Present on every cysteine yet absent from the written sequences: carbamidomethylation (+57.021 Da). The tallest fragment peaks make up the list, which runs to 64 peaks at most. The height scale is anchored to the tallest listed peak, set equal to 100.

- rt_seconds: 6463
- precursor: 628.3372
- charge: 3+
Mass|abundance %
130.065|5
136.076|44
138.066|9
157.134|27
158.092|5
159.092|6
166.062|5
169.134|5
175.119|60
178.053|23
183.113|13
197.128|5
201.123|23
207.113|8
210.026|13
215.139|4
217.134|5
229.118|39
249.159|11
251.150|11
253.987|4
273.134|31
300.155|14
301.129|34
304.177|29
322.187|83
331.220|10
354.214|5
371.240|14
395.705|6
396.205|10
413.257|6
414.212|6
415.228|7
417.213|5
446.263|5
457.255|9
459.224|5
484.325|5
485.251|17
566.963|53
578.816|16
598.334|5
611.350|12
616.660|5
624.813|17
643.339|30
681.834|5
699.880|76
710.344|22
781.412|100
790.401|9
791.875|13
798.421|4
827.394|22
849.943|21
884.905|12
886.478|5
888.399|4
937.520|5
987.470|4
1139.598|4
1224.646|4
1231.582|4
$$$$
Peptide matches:
1. ALHYLEAMENARIPVR (confident)
PTMs: none | Formula: C83H135N25O23S | Mass error: +0.8 ppm | Bonds covered: 10 of 15 | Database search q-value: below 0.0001 | Protein's organism: Leishmania tarentolae
Fragment assignments: 175.119 is y1 | 371.240 is y3 | 484.325 is y4 | 413.257 is y7++ | 578.816 is y10++ | 643.339 is y11++ | 699.880 is y12++ | 781.412 is y13++ | 849.943 is y14++ | 566.963 is y14+++ | 322.187 is b3 | 485.251 is b4 | 598.334 is b5 | 798.421 is b7 | 158.092 is y1-NH3 | 354.214 is y3-NH3 | 937.520 is y8-NH3 | 1139.598 is y10-NH3 | 304.177 is b3-H2O | 157.134 is a2 | 457.255 is a4 | 169.134 is internal PV-CO | 197.128 is internal PV | 251.150 is internal LH | 273.134 is internal HY-CO | 301.129 is internal HY | 414.212 is internal LHY | 136.076 is imm(Y)

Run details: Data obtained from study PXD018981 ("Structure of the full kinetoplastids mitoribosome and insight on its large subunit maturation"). The study covers Leishmania tarentolae and Trypanosoma cruzi cruzi. The enzyme used for digestion was trypsin. Spectra from Q Exactive, fragmentation method HCD.